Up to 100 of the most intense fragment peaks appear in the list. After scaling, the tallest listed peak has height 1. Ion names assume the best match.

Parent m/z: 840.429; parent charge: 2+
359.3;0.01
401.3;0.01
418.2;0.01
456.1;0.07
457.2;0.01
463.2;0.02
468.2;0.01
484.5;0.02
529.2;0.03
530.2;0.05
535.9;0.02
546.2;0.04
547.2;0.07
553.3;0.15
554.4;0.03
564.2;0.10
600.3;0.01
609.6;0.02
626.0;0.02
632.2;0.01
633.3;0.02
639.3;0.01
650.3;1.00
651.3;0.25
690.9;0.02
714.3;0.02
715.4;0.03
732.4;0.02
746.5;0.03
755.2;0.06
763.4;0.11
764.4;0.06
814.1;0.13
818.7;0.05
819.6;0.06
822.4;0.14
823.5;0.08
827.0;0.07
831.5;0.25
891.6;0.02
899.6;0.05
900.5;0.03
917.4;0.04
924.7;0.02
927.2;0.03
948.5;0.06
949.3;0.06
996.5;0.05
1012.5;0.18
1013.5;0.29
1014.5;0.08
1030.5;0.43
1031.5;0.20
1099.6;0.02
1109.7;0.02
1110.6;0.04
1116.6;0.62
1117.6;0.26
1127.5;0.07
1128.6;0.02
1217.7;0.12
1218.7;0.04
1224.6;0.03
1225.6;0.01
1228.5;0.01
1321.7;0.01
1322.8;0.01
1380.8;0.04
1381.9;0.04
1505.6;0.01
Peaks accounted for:
456.1  y4
457.2  y4 isotope
463.2  b4
546.2  b5-18
547.2  b5-17
553.3  y5
554.4  y5 isotope
564.2  b5
650.3  y6
651.3  y6 isotope
715.4  b7-17
732.4  b7
763.4  y7
764.4  y7 isotope
831.5  prec-18^2
891.6  y8
917.4  b9
948.5  y9
1012.5  b10-18
1013.5  b10-17
1014.5  b10-17 isotope
1030.5  b10
1031.5  b10 isotope
1110.6  b11-17
1116.6  y11
1117.6  y11 isotope
1127.5  b11
1128.6  b11 isotope
1217.7  y12
1218.7  y12 isotope
1224.6  b12
1225.6  b12 isotope
1321.7  b13
1322.8  b13 isotope
1380.8  y13
1381.9  y13 isotope
Peptide call: GNQYTPAGQLPPPPSR (prob. 0.99)
Calculated mass: 1678.8427 Da; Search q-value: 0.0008; Neutral mass: 1678.843 Da; Peptide ends: one end was not made by the enzyme; Order not fixed by the main ion series: G1-Q3, P6-A7, P14-R16

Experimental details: The sample was taken from Arabidopsis thaliana. Proteins were cut into peptides with trypsin. Instrument of acquisition: LTQ Orbitrap Velos. Fragment tolerance: 0.5 m/z.